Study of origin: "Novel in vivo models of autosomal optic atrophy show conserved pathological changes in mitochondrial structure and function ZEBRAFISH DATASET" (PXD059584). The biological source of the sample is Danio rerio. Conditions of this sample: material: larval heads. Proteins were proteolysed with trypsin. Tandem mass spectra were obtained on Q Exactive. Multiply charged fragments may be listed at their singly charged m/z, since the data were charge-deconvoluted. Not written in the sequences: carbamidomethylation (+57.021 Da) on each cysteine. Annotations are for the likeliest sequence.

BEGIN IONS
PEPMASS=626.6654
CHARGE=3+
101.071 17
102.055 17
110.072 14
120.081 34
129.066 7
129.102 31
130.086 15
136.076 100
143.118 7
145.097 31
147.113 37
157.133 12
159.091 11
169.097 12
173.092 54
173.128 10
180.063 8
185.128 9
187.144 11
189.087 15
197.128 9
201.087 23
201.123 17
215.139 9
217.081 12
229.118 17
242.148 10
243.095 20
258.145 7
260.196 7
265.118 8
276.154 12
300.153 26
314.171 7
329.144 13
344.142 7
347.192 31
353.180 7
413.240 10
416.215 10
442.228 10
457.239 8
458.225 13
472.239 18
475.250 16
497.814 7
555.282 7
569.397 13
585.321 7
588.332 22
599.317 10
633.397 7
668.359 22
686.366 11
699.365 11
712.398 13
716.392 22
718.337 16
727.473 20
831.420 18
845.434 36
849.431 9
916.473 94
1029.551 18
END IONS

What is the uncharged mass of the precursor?
The calculation (m/z − 1.00728) × 3 returns 1876.974 Da.

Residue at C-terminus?
Lysine, K.

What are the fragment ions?
imm Q (101.07), imm E (102.06), y1-H2O (129.10), y1-NH3 (130.09), imm Y (136.08), a2 (145.10), y1 (147.11), internal-AI-CO (157.13), b2 (173.09), internal-AI (185.13), internal-IT-CO (187.14), internal-IT-H2O (197.13), internal-EA (201.09), internal-VE-CO (201.12), internal-IT (215.14), internal-VE (229.12), internal-QL (242.15), y2-H2O (258.15), internal-TY (265.12), y2 (276.15), internal-AVE (300.15), internal-EAI (314.17), internal-AEQ (329.14), y3 (347.19), internal-VEAI (413.24), internal-IAEQ (442.23), y4-H2O (457.24), y4-NH3 (458.23), b5 (472.24), y4 (475.25), b6 (585.32), y5 (588.33), b7-H2O (668.36), b7 (686.37), y6-NH3 (699.37), y6 (716.39), b8-H2O (831.42), y7 (845.43), b8 (849.43), y8 (916.47), y9 (1029.55)

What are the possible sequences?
{"TAVEAITYIAEQLQAEK": "99%"}

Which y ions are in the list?
y1, y2, y3, y4, y5, y6, y7, y8 and y9.

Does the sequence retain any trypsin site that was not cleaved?
None were missed.

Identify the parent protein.
Acetylcholine receptor subunit beta (chrnb1, G1FMP8), residues 426 to 442.